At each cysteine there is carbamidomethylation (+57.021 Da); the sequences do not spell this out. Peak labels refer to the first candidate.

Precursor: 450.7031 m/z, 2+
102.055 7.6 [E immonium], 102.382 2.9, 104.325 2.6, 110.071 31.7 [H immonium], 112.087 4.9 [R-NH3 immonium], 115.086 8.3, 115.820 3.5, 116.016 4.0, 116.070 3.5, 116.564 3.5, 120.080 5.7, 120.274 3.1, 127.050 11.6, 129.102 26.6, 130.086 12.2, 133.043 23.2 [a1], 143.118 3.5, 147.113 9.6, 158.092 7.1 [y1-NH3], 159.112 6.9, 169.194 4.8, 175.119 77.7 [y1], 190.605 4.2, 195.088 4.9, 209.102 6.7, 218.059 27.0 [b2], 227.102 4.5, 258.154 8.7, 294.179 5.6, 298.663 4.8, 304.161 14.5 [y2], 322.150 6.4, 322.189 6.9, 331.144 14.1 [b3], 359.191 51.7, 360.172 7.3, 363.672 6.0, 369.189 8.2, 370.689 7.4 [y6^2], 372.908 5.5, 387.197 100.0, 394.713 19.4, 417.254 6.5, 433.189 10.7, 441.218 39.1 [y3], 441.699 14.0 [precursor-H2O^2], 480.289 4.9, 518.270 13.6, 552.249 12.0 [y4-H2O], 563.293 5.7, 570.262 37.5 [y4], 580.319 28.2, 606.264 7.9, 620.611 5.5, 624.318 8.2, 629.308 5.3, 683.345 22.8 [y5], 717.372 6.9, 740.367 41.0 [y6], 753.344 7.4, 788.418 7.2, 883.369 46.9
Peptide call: CGLEHER 0.99
Modifications: only the fixed ones | Chemical formula: C35H57N13O13S | Precursor error: -0.3 ppm | Intensity explained: 42% | Cleavages seen: 6 of 6 | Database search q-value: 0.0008

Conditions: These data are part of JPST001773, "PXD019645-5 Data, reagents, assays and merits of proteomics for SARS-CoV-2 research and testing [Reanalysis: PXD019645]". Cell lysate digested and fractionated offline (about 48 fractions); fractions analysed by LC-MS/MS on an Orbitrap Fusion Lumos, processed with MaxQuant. The digestion used trypsin. Measured on Orbitrap Fusion Lumos.